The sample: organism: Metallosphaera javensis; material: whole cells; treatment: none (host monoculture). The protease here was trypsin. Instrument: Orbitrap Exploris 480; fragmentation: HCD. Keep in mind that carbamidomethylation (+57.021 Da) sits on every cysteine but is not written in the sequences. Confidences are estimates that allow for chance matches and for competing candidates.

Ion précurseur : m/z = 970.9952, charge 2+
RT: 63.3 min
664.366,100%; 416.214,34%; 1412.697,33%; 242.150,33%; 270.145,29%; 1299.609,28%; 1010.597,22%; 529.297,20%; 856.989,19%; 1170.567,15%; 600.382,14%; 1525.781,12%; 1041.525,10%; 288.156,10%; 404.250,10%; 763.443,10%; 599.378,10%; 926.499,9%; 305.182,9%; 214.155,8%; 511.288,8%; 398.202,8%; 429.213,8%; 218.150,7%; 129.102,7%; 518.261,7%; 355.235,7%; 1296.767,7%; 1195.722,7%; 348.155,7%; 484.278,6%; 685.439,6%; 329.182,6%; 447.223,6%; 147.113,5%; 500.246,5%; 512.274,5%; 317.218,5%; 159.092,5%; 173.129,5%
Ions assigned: y(1)-18 129.10, y(1) 147.11, int. IQ-28 214.16, y(2) 218.15, int. IQ 242.15, b(3)-18 270.15, b(3) 288.16, y(3) 317.22, int. SIQ 329.18, int. PYS 348.16, int. IQI 355.24, b(4)-18 398.20, y(4) 404.25, b(4) 416.21, int. VPYS 447.22, int. QIIE 484.28, b(5)-18 511.29, b(5)-17 512.27, int. PYSVA 518.26, b(5) 529.30, y(6) 664.37, y(8) 926.50, y(9) 1041.53, y(10) 1170.57, y(11) 1299.61, y(12) 1412.70, y(13) 1525.78
Interpretation: SSIQIIEEDYVPYSVAK 99%
Modifications: none
Molecular formula: C88H137N19O30
Precursor mass error: -1.0 ppm
Bonds covered: 12 of 16
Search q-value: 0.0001
Neutral mass: 1939.976 Da
Order taken from the database: S1-I3, Y10-V11, P12-Y13
Probable co-eluting peptide: IDPATFTGKPIDLGGLAVR [z=2] - y(7) 685.44, y(10) 1010.60, y(12) 1195.72, y(13) 1296.77